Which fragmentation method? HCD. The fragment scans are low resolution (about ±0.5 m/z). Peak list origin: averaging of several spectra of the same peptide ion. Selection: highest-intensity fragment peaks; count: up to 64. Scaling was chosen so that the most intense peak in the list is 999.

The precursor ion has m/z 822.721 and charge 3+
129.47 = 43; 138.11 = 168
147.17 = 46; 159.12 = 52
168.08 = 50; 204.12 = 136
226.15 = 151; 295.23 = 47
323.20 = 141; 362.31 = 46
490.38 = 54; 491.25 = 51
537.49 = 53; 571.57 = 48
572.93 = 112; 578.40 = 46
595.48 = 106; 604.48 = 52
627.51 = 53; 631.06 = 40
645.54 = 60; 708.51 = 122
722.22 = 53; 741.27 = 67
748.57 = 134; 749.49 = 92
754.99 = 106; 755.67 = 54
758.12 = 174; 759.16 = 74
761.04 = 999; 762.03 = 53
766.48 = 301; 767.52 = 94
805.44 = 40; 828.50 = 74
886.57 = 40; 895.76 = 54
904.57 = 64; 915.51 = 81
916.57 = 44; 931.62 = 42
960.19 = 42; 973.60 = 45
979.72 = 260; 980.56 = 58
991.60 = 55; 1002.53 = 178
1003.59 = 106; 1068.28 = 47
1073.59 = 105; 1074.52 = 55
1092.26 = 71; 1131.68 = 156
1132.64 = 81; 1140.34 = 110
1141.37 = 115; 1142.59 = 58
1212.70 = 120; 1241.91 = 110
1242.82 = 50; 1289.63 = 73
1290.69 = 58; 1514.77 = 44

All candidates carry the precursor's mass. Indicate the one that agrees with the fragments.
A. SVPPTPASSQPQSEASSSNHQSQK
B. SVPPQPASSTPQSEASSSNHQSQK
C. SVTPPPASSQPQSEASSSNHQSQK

Option B. Compare the matched b and y ions: 17 for A, 19 for B and 16 for C.

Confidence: 99%
Fragment assignments:
ion	m/z
y(2) 2+	138.11
y(1)	147.17
a(2)	159.12
y(3)	362.31
y(4)	490.38
y(10) 2+	537.49
a(6)	578.40
y(5)	627.51
y(12) 2+	645.54
y(6)	741.27
y(22)-H2O 3+	754.99
y(14) 2+	758.12
y(22) 3+	761.04
y(7)	828.50
y(17)-H2O 2+	886.57
y(17) 2+	895.76
y(8)	915.51
y(8) iso1	916.57
y(19) 2+	979.72
y(9)	1002.53
y(9) iso1	1003.59
y(10)	1073.59
y(10) iso1	1074.52
y(21) 2+	1092.26
y(22)-H2O 2+	1131.68
y(22) 2+	1140.34
y(12)	1289.63
y(12) iso1	1290.69
y(14)	1514.77